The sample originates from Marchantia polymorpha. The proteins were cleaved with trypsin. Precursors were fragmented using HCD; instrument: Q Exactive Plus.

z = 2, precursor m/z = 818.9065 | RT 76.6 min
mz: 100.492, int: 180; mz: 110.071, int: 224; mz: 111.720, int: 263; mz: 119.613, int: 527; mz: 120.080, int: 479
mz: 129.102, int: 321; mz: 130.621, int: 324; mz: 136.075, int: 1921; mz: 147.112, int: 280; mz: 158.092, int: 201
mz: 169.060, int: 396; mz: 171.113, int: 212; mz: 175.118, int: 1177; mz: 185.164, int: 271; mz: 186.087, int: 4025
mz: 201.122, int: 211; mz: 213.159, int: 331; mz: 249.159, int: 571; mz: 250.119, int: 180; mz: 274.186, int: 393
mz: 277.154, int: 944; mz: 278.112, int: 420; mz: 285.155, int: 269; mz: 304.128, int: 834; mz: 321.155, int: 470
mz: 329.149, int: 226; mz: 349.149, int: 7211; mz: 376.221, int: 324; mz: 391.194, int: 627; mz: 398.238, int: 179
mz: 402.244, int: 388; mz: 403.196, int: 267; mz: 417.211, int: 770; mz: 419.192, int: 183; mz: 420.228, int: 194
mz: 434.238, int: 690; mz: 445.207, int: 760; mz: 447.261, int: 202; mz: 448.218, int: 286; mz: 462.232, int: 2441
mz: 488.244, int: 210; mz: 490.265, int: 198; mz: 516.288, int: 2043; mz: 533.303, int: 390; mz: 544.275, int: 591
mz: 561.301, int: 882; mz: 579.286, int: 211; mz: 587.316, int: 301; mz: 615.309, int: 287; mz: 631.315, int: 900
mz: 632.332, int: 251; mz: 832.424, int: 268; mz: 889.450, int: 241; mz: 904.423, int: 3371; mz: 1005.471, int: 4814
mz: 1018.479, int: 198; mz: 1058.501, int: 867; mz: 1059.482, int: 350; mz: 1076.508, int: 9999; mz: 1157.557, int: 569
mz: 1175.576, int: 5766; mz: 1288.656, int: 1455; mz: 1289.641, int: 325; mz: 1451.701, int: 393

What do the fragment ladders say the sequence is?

The precursor's neutral mass is 1635.798 Da, given m/z 818.9065 and charge 2+.

y ladder, starting at 19.018 for water plus a proton, read from the C-terminus:
y1 175.118: +156.100 = R
y2 274.186: +99.068 = V
y3 402.244: +128.058 = Q
y4 516.288: +114.044 = N
y5 631.315: +115.027 = D
y7 904.423: +273.108 = a gap that may be C(+57.02) + L/I, or S + W (this step gives no order)
y8 1005.471: +101.048 = T
y9 1076.508: +71.037 = A
y10 1175.576: +99.068 = V
y11 1288.656: +113.080 = L/I
From the final y ion to the full peptide (MH+): 348.15 = a gap, left open

b ions, from the N-terminus, starting at a proton (1.007):
b2 186.087: +185.080 = a gap that may be A + N, or G + Q (this step gives no order)
b3 349.149: +163.062 = Y
b4 462.232: +113.083 = L/I
b5 561.301: +99.069 = V
b6 632.332: +71.031 = A

Partial sequence: <185.080>YLVAT<273.108>DNQVR. L stands for leucine or isoleucine, which have the same mass.

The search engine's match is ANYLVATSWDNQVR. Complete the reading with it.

AN accounts for the 185.080 gap (calc. 185.080).
SW accounts for the 273.108 gap (calc. 273.111).
Calculated mass 1635.801 Da; observed 1635.798 Da.

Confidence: very high
Annotation:
175.118 → y1
274.186 → y2
402.244 → y3
516.288 → y4
631.315 → y5
904.423 → y7
1005.471 → y8
1076.508 → y9
1175.576 → y10
1288.656 → y11
186.087 → b2
349.149 → b3
462.232 → b4
561.301 → b5
632.332 → b6
1058.501 → y9-H2O
1059.482 → y9-NH3
1157.557 → y10-H2O
579.286 → y10-H2O 2+
169.060 → b2-NH3
445.207 → b4-NH3
544.275 → b5-NH3
615.309 → b6-NH3
158.092 → a2
321.155 → a3
434.238 → a4
533.303 → a5
171.113 → internal VA
185.164 → internal LV-CO
213.159 → internal LV
249.159 → internal YL-CO
250.119 → internal NY-CO
277.154 → internal YL
278.112 → internal NY
376.221 → internal YLV
391.194 → internal NYL
447.261 → internal YLVA
490.265 → internal NYLV
136.075 → Imm-Y